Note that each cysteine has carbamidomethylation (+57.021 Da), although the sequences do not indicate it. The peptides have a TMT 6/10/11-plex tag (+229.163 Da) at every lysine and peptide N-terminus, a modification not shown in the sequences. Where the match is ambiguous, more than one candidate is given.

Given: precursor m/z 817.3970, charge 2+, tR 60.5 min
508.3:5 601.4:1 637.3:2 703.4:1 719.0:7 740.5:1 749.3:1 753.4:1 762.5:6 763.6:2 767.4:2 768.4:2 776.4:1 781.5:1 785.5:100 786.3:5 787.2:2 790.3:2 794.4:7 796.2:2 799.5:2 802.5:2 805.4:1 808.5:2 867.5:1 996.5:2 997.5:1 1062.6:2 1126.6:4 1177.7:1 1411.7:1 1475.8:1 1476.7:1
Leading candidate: YDEMVES[Formyl]M[Oxidation]K
Conf.: 0.40
Measured neutral mass: 1632.779 Da
Annotation: 508.3 -> b2, 768.4 -> b4, 808.5 -> parent-H2O^2, 867.5 -> b5, 996.5 -> b6, 1126.6 -> y7

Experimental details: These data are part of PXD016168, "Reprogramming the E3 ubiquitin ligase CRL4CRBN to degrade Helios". Material from Homo sapiens was analysed. Conditions of this sample: run type: fraction series; strain: Jurkat; material: cells; health: T-cell acute lymphoblastic leukemia cell line; time: 4 hours; tmt channels: vehicle (DMSO) x3, ALV1 1 µM, ALV2 1 µM; fraction: 17. The sample was digested using trypsin. The instrument in this experiment was Orbitrap Fusion Lumos; ions were fragmented by CID. Fragment m/z values are accurate only to about 0.5.